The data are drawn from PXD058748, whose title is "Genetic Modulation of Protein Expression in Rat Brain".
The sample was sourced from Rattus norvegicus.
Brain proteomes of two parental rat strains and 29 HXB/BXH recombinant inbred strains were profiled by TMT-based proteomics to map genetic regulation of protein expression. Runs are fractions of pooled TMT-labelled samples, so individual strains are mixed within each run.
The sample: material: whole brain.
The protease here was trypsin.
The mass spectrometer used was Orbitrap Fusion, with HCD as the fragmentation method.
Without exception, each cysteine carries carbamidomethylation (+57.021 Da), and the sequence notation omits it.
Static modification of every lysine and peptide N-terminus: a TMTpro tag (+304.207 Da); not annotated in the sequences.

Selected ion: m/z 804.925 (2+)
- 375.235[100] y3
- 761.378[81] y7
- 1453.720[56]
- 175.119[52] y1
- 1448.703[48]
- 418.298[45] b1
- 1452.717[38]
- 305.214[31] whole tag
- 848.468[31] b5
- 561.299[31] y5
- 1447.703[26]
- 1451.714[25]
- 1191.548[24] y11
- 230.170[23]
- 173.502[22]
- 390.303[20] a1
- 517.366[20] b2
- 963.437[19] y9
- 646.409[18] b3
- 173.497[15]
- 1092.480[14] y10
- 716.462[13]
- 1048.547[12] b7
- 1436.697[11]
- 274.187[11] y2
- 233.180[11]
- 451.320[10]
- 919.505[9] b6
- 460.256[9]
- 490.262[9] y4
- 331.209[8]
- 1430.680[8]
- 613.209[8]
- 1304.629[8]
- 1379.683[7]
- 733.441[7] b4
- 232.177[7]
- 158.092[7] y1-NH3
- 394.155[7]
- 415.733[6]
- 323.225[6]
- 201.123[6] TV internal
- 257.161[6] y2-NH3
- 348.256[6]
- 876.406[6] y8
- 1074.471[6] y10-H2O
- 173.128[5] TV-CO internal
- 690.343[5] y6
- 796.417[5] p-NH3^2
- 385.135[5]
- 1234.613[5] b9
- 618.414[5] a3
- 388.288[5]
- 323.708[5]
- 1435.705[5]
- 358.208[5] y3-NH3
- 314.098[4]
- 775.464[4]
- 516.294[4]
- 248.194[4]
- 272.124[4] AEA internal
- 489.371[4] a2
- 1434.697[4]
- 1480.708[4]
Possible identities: {"LVESDAEADTVR": "99%"}
Elemental formula: C61[13C]7H114N16[15N]2O26 | Calculated mass: 1607.8327 Da | Explained intensity: 59% | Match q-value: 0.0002 | Neutral mass: 1607.835 Da | Residues whose order the peaks leave open: none